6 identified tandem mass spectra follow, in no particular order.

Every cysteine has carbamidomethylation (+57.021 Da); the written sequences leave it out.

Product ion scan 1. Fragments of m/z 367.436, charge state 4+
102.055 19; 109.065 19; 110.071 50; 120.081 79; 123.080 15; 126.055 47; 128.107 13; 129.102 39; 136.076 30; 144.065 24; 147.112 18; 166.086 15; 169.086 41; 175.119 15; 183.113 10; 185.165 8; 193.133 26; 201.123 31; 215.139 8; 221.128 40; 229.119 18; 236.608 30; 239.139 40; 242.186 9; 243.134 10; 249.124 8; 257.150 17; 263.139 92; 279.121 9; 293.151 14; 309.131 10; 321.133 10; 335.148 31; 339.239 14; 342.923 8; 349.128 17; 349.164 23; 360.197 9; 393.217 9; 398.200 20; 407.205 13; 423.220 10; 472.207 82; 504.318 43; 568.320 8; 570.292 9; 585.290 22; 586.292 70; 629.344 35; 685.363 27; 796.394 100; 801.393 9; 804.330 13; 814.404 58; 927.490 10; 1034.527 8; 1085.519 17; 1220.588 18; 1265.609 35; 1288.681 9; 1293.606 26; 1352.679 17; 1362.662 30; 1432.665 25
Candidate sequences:
1. NPGLHFGDVHVM[+15.9949]K	fairly high, 90%
Peak identities:
110.07 → imm H
120.08 → imm F
129.10 → y1-H2O
147.11 → y1
393.22 → y3
629.34 → y5
801.39 → y7
1085.52 → y9
1288.68 → y12-CH4SO
1352.68 → y12

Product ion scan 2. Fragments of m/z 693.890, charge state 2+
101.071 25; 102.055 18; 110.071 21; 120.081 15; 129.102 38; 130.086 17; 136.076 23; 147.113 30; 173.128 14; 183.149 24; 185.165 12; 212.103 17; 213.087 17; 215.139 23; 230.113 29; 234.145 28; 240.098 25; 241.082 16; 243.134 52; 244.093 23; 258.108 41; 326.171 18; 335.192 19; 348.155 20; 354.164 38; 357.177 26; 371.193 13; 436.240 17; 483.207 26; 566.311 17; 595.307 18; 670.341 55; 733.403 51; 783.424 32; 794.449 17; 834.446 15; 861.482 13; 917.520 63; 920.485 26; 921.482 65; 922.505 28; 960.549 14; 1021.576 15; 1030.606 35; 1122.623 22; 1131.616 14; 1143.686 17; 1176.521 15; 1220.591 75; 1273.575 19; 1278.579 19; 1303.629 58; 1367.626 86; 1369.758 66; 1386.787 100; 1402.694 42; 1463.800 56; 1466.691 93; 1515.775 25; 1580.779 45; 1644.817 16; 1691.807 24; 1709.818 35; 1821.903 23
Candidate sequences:
1. QDILGKPELFAR	fairly high, 90%
Peak identities:
101.07 → a1
102.06 → imm E
120.08 → imm F
244.09 → b2
357.18 → b3
917.52 → y8
1030.61 → y9
1143.69 → y10

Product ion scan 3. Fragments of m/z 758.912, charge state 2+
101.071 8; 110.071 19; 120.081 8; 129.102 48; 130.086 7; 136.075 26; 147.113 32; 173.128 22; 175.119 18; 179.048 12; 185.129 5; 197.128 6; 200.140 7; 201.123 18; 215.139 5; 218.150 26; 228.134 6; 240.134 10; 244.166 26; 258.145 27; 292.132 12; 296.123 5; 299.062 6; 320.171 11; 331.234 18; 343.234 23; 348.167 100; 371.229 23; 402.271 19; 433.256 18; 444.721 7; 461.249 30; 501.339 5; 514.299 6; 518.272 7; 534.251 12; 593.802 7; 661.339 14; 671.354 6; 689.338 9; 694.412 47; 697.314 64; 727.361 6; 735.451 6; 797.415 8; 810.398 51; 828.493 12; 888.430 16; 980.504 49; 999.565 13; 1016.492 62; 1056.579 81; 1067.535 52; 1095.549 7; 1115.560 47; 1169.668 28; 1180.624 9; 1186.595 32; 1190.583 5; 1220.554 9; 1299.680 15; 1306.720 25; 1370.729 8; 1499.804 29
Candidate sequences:
1. [-17.0265]-QVHLGGNAQQVALAK	high, 99%
Peak identities:
101.07 → imm Q
110.07 → imm H
129.10 → y1-H2O
130.09 → y1-NH3
147.11 → y1
185.13 → internal AL
200.14 → y2-H2O
201.12 → y2-NH3
218.15 → y2
228.13 → internal QV
320.17 → a3
331.23 → y3
348.17 → b3
402.27 → y4
433.26 → a4
444.72 → b9^2+
461.25 → b4
501.34 → y5
518.27 → b5
593.80 → b12^2+
661.34 → a7
689.34 → b7
828.49 → y8
888.43 → b9
999.57 → y10
1016.49 → b10
1056.58 → y11
1115.56 → b11
1169.67 → y12
1186.60 → b12
1299.68 → b13
1306.72 → y13
1370.73 → b14

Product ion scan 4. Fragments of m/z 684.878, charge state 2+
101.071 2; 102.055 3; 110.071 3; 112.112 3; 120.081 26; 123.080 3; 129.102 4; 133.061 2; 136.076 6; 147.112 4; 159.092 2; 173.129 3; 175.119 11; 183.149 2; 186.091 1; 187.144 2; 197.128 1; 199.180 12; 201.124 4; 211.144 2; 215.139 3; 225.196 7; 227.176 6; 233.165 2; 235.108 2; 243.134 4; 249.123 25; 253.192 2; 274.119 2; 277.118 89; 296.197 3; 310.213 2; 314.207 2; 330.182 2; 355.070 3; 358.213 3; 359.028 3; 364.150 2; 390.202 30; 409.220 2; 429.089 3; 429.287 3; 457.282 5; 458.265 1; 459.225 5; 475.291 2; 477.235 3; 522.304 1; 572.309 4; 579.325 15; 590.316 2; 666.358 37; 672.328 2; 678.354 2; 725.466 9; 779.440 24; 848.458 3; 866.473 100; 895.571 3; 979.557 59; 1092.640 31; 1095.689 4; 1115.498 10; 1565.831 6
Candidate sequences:
1. FEIISLSGSFLR	high, 99%
Peak identities:
102.06 → imm E
120.08 → imm F
173.13 → internal IS-CO
175.12 → y1
199.18 → internal II-CO
201.12 → internal IS
215.14 → internal EI-CO
227.18 → internal II
235.11 → internal SF
243.13 → internal EI
249.12 → a2
277.12 → b2
296.20 → internal IIS-H2O
314.21 → internal IIS
390.20 → b3
522.30 → y4
572.31 → b5-H2O
579.33 → y5
590.32 → b5
666.36 → y6
779.44 → y7
848.46 → y8-H2O
866.47 → y8
979.56 → y9
1092.64 → y10

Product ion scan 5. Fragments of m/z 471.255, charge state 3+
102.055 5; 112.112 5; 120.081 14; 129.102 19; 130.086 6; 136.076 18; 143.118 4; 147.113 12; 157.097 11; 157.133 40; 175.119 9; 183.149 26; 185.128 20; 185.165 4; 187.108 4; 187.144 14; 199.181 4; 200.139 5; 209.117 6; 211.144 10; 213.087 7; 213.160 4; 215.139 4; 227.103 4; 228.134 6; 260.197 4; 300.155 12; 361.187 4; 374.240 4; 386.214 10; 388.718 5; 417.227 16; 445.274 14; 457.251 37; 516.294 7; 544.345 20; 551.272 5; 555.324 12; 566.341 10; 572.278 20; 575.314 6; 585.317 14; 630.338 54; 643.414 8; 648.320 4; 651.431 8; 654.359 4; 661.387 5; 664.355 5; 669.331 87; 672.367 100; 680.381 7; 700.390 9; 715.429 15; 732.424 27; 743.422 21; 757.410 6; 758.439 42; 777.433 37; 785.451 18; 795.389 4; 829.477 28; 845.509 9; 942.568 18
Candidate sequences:
1. RLM[+15.9949]VNLPDAPNR	high, 99%
Peak identities:
175.12 → y1
209.12 → b3^2+
386.21 → y3
417.23 → b3
457.25 → y4
516.29 → b4
566.34 → b5-CH4SO
572.28 → y5
630.34 → b5
669.33 → y6
715.43 → a6
743.42 → b6

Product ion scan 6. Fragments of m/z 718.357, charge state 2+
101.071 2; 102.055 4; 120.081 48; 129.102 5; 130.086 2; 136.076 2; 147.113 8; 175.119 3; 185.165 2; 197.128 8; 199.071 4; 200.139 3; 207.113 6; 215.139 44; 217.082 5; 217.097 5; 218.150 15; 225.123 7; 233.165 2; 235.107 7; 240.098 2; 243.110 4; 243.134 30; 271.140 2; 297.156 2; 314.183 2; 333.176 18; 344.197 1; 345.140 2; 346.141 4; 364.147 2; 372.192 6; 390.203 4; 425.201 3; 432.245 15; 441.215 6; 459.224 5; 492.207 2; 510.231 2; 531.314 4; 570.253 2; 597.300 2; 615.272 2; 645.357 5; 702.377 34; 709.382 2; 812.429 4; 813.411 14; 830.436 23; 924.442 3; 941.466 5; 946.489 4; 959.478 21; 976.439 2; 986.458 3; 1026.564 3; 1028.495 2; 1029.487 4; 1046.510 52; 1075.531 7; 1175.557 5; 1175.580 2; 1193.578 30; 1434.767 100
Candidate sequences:
1. ELFSEQGNVVDAK	high, 99%
Peak identities:
101.07 → imm Q
102.06 → a1
120.08 → imm F
129.10 → y1-H2O
130.09 → y1-NH3
147.11 → y1
199.07 → internal SE-H2O
200.14 → y2-H2O
207.11 → internal FS-CO
215.14 → a2
217.08 → internal SE
217.10 → internal FS-H2O
218.15 → y2
225.12 → b2-H2O
235.11 → internal FS
243.13 → b2
271.14 → internal GNV
333.18 → y3
345.14 → internal SEQ
346.14 → internal FSE-H2O
364.15 → internal FSE
372.19 → b3-H2O
390.20 → b3
432.25 → y4
459.22 → b4-H2O
492.21 → internal FSEQ
531.31 → y5
645.36 → y6
702.38 → y7
812.43 → y8-H2O
813.41 → y8-NH3
830.44 → y8
941.47 → y9-H2O
959.48 → y9
986.46 → b9-H2O
1028.50 → y10-H2O
1029.49 → y10-NH3
1046.51 → y10
1193.58 → y11

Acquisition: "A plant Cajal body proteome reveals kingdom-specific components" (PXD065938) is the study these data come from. Species: Nicotiana benthamiana. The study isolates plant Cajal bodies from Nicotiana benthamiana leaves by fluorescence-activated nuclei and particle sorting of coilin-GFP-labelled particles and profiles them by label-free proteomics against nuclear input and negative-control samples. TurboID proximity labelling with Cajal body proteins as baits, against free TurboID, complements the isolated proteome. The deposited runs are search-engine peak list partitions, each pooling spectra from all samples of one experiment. Digestion of the proteins employed trypsin. The peak lists were processed by MaxQuant, which moves fragments of known charge to their 1+ m/z.